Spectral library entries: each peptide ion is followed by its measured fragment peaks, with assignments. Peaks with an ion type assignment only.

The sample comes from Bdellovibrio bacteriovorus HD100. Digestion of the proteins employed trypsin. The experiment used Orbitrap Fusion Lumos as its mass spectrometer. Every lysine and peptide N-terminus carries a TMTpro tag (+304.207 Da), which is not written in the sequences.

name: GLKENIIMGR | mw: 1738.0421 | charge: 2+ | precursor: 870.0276
mass	Height	assignment
861.515	100	parent-NH3++
688.941	61	b7++
632.399	58	b6++
703.391	53	y6
754.460	30	b8++
575.858	22	b5++
363.180	22	y3
305.213	20	whole tag
476.263	20	y4
1150.715	19	b5
861.022	16	parent-H2O++
1263.796	15	b6
832.433	15	y7
1036.657	14	b4
1264.736	14	y8
232.140	13	y2
686.362	12	y6-NH3
1376.873	11	b7
475.320	11	b2
362.235	11	b1
589.346	9	y5
782.964	8	b9++
907.621	8	b3
1235.798	8	a6
Estimated probability: 0.99